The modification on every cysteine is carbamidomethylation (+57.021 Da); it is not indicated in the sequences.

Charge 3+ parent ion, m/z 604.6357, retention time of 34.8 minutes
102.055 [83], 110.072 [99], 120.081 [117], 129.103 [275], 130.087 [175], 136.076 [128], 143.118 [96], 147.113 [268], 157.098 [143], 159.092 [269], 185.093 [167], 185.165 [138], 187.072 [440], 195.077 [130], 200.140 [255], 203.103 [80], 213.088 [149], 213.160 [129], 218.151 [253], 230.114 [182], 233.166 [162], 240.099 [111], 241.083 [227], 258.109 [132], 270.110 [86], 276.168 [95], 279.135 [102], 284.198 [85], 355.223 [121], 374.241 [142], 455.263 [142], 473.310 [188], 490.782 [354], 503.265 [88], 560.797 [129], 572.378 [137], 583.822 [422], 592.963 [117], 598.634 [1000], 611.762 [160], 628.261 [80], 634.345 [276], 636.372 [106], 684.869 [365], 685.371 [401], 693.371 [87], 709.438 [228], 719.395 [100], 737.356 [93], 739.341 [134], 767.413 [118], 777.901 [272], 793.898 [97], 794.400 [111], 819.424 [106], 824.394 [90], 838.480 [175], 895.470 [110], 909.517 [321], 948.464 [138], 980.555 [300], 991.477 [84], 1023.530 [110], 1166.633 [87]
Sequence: QEGETTWAAEHVVGVAK
Est. probability: 99%
Modifications: none
Precursor mass error: +0.2 ppm
Share of listed intensity explained: 74%
Cleavages seen: 13 of 16
Measured neutral mass: 1810.885 Da
Matched peaks: 102.06: immonium E; 110.07: immonium H; 129.10: y1-H2O; 130.09: y1-NH3; 147.11: y1; 157.10: int(VG); 159.09: immonium W; 185.09: int(TT-H2O); 187.07: int(EG); 200.14: y2-H2O; 203.10: int(TT); 218.15: y2; 230.11: a2; 240.10: b2-H2O; 241.08: b2-NH3; 258.11: b2; 355.22: y7++; 374.24: y4; 455.26: y9++; 473.31: y5; 490.78: y10++; 572.38: y6; 583.82: y11++; 598.63: precursor-H2O+++; 611.76: b11-H2O++; 628.26: b6-H2O; 634.35: y12++; 684.87: y13++; 685.37: y13++ isotope; 709.44: y7; 739.34: b14-H2O++; 777.90: y15++; 824.39: b16-H2O++; 838.48: y8; 909.52: y9; 980.56: y10; 1166.63: y11

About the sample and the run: Recorded for this sample: organism: mouse cecal microbiota; treatment: 100% U-13C glucose labelling; medium: deoxygenated M9 medium with 0.3 g/L sodium thioglycolate; setting: anaerobic incubation. For digestion, trypsin was used. Instrument used: Orbitrap Fusion Lumos. Fragmentation used: HCD.